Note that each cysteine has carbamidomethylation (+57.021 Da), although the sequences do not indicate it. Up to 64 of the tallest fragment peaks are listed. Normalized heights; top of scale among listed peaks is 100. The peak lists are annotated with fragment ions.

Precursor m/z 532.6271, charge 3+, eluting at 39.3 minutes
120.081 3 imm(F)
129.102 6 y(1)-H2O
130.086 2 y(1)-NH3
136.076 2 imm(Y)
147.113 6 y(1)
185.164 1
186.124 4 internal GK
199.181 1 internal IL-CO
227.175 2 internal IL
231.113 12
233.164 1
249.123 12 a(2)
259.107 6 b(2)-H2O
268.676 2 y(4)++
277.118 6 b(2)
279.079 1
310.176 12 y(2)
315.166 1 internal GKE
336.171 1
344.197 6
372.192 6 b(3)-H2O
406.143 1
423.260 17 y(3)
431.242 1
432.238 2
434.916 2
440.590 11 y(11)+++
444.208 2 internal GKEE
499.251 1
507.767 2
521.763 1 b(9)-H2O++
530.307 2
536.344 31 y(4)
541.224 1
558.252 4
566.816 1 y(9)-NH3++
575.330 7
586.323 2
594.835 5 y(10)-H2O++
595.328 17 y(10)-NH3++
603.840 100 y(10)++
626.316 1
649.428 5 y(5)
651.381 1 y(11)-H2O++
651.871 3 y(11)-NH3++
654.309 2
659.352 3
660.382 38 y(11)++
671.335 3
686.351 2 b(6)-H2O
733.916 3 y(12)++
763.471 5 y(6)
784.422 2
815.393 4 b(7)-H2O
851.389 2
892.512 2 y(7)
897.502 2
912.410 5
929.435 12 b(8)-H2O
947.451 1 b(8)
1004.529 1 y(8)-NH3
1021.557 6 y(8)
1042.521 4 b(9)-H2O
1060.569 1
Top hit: EFIGKEENILLYK, 0.99
Molecular formula: C75H118N16O22
Calculated mass: 1594.8607 Da
Precursor mass error: -0.7 ppm
Cleavages seen: 11 of 12
Observed mass: 1594.859 Da

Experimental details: The sample: run type: standard. Precursor fragmentation: HCD. The sample consists of synthetic peptides.